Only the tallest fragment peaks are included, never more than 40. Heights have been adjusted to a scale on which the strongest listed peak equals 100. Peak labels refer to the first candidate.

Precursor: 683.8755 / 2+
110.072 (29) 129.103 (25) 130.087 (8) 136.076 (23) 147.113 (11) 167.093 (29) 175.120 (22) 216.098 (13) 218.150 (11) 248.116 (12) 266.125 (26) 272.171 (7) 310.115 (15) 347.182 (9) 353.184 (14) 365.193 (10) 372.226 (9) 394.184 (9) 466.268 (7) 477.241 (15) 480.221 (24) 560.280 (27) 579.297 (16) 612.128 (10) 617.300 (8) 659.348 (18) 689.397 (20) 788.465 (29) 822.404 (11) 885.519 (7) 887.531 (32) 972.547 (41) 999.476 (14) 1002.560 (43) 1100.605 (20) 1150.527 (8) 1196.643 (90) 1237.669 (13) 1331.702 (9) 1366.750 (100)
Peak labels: y1 +R 175.120, y5 477.241, y7 +LV 689.397, y8 +V 788.465, y9 +V 887.531, y10 +D 1002.560, y11 +H(cam) 1196.643, b3 +AVH(cam) 365.193, b4 +D 480.221, b3-H2O 347.182, p 1366.750, internal-H(cam)D 310.115, imm H 110.072
Best candidate: AVH(cam)DVVLVGGSTR (strong)
Mods: carbamidomethylation on H3; Molecular formula: C58H99N19O19; Calculated mass: 1365.7365 Da; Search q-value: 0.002; Observed mass: 1365.736 Da; Order taken from the database: A1-V2, L7-V8, G9-T12

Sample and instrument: Taxonomy: Trypanosoma brucei. Sample conditions: material: cells; time: bloodstream form. Digestion was done with trypsin. Source instrument: Q Exactive. Processing: isotope clusters collapsed and converted to charge 1; other peaks left as measured.